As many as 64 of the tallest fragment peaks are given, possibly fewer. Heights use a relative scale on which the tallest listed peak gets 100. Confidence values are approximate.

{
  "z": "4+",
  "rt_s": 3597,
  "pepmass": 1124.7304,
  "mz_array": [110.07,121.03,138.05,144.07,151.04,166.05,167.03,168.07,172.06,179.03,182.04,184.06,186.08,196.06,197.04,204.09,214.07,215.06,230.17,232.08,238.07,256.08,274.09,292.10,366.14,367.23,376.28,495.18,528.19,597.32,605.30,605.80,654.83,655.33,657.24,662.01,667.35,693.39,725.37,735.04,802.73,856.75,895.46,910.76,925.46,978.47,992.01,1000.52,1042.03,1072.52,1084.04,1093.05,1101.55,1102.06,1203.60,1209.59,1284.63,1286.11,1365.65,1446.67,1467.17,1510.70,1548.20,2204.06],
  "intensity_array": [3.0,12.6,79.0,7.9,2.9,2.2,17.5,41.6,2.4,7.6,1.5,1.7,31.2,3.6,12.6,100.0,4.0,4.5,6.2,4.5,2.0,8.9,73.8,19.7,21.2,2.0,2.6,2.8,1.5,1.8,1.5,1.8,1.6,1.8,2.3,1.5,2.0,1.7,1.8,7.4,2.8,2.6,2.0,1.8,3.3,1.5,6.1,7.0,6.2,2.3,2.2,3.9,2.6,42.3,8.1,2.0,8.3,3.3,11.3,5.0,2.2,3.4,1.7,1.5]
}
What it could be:
  (tmt)-HTEQAEFHVSDN(HexNAc4Hex5NeuAc3)K(tmt), probable, 90%
Modified residues: a TMT 6/10/11-plex tag on the N-terminus, an N-glycan of composition HexNAc4Hex5NeuAc3 on N12 and a TMT 6/10/11-plex tag on K13; Share of listed intensity explained: 80%; Observed mass: 4494.892 Da; Order not shown by the fragments: T2-E3, A5-E6, S10-D11
Assignments: y1 376.28; b1 367.23; b3 597.32; b4 725.37; b6 925.46; b7 1072.52; b8 1209.59; b8²⁺ 605.30; b9²⁺ 654.83; b11 1510.70; ox HexNAc fragment 138.05; ox HexNAc fragment 144.07; ox HexNAc-2H2O 168.07; ox HexNAc-H2O 186.08; ox HexNAc 204.09; ox NeuAc-H2O 274.09; ox NeuAc 292.10; ox HexHexNAc 366.14; ox Hex2HexNAc 528.19; ox HexHexNAcNeuAc 657.24; Y0³⁺ 667.35; Y1³⁺ 735.04; Y2³⁺ 802.73; Y3³⁺ 856.75; Y4³⁺ 910.76; Y0²⁺ 1000.52; Y1²⁺ 1102.06; Y2²⁺ 1203.60; Y3²⁺ 1284.63; Y4²⁺ 1365.65; Y5²⁺ 1446.67; Imm-H 110.07; whole tag 230.17; b8²⁺+i 605.80; b9²⁺+i 655.33

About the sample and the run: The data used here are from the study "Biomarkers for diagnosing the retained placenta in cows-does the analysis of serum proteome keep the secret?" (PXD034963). Origin (species): Bos taurus. Sample details: material: serum; time: 12-24 h after calving; mixed groups: retained placenta and physiologic puerperium samples plus pooled internal standard. Proteins were proteolysed with trypsin. Run on Q Exactive.